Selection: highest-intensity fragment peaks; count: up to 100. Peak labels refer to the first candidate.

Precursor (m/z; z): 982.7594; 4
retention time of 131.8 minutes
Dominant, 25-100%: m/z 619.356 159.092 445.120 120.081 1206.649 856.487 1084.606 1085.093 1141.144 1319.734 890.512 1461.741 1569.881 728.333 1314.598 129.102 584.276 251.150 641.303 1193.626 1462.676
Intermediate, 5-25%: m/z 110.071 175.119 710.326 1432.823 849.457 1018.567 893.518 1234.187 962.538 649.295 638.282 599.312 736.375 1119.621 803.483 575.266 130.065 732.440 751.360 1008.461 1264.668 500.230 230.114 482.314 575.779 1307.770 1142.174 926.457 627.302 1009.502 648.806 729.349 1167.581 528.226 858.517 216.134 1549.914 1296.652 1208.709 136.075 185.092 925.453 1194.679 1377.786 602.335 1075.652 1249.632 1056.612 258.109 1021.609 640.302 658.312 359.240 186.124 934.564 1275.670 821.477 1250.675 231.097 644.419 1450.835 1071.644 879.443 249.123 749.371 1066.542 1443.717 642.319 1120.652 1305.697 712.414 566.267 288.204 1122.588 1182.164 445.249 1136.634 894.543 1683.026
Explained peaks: 110.07 immonium H, 120.08 immonium F, 136.08 immonium Y, 159.09 immonium W, 175.12 y(1), 185.09 int(SP), 230.11 int(TQ), 231.10 int(TE), 251.15 int(HL), 288.20 y(2), 359.24 y(3), 445.25 int(AIPY), 500.23 a(5), 528.23 b(5), 584.28 b(12)-H2O(2+), 602.34 y(5)-NH3, 619.36 y(5), 641.30 b(6), 648.81 b(13)-H2O(2+), 710.33 b(7)-H2O, 728.33 b(7), 729.35 b(7) M+1, 732.44 y(6), 749.37 b(20)(3+), 803.48 y(7), 890.51 y(8), 926.46 b(9), 934.56 y(16)(2+), 1018.57 y(9), 1084.61 y(19)(2+), 1085.09 y(19)(2+) M+1, 1119.62 y(10), 1141.14 y(20)(2+), 1206.65 y(11), 1234.19 y(21)(2+), 1296.65 b(23)-NH3(2+), 1314.60 b(13), 1319.73 y(12), 1432.82 y(13), 1569.88 y(14)
Interpretation: EGFGHLSPTGTTEFWLGNEK[Carbamidomethyl]IHLISTQSAIPYALR (confidence 80%)
Observed mass: 3927.008 Da

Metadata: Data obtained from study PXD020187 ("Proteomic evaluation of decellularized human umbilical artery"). The sample material stems from Homo sapiens. The proteins had been digested by trypsin. Which instrument and fragmentation? LTQ and HCD.